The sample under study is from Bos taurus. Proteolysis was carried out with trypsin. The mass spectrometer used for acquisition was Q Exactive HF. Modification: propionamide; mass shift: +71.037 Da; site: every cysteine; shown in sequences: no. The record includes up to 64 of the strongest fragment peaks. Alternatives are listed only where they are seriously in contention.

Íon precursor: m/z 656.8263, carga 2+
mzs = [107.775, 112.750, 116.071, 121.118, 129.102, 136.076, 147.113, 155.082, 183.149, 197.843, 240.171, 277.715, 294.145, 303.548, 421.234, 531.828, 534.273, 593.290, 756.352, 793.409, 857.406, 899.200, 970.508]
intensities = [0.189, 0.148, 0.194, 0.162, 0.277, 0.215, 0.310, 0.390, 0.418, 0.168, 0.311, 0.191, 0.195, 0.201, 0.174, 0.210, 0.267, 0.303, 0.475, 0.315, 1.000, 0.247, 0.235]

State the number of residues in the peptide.
The peptide has 12 residues.

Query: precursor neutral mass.
1311.638 Da, found by subtracting 1.00728 from the m/z and multiplying the difference by 2.

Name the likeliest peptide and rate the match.
STGPITVAEYM(ox)K [0.99]

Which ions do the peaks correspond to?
{"y7": 857.406, "y6": 756.352, "internal-GP": 155.082, "y7-64": 793.409, "y1": 147.113, "y5-64": 593.290, "y1-18": 129.102, "y9(2+)": 534.273, "y8": 970.508, "imm(Y)": 136.076, "y2": 294.145}

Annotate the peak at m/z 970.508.
At m/z 970.508: y8, corresponding to the last 8 residues (ITVAEYMK), charge 1+.

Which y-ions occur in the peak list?
y1, y2, y6, y7, y8 and y9.